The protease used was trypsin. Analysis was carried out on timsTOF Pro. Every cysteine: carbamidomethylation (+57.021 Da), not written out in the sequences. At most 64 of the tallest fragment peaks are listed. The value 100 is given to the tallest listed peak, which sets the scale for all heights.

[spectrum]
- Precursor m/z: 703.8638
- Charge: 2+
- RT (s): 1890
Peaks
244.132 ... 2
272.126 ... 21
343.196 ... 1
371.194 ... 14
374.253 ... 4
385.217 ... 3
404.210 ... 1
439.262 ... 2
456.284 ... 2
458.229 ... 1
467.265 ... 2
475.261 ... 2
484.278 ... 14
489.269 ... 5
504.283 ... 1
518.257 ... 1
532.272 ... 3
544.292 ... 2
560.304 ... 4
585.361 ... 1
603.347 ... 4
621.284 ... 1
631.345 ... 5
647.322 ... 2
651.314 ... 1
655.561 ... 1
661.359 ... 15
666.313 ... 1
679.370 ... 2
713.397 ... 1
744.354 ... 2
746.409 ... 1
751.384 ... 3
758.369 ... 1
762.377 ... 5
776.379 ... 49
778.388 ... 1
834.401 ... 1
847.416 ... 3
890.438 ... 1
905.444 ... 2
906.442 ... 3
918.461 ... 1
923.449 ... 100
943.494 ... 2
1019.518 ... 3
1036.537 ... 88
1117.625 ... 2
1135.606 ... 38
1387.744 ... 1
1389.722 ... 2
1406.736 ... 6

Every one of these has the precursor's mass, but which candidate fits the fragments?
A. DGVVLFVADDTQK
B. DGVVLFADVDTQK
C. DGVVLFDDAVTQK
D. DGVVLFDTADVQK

Result: D, DGVVLFDTADVQK.

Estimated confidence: 99%
Fragment matches: {"y4": 489.269, "y5": 560.304, "y6": 661.359, "y7": 776.379, "y8": 923.449, "y9": 1036.537, "y10": 1135.606, "b3": 272.126, "b4": 371.194, "b5": 484.278, "b6": 631.345, "b8": 847.416, "b9": 918.461, "y7-H2O": 758.369, "y8-H2O": 905.444, "y9-NH3": 1019.518, "a3": 244.132, "a4": 343.196, "a5": 456.284}